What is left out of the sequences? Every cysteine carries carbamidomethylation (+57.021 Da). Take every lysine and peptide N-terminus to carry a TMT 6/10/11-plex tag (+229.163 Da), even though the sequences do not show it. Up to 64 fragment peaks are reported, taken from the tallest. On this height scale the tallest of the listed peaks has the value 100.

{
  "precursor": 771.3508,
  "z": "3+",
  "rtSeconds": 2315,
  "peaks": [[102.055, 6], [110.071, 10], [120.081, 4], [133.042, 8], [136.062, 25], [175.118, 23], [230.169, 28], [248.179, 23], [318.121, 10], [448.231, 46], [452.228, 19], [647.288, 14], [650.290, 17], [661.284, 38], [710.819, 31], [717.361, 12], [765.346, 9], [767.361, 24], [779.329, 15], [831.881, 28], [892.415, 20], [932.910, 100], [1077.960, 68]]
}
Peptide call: ELCRDECEVLESDLCR
P(correct): 0.90
Molecular formula: C89[13C]4H155N26[15N]O35S3
Precursor error: -6.0 ppm
Source protein: Tyrosine-protein kinase transmembrane receptor ROR2 (ROR2, Q01974)
Location: 250-265
Organism: Homo sapiens
Neutral mass: 2311.031 Da
Peaks accounted for: 102.055 Imm-E, 133.042 Imm-C(cam), 175.118 y1, 230.169 cleaved tag, 318.121 y2-NH3, 448.231 y3, 452.228 b5++, 650.290 y5, 661.284 b8++, 710.819 b9++, 765.346 p-H2O+++, 767.361 b10++, 779.329 y6, 831.881 b11++, 892.415 y7, 932.910 b13++

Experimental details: This one is from Homo sapiens. Enzyme used for proteolysis: trypsin. The peptides were measured on Q Exactive.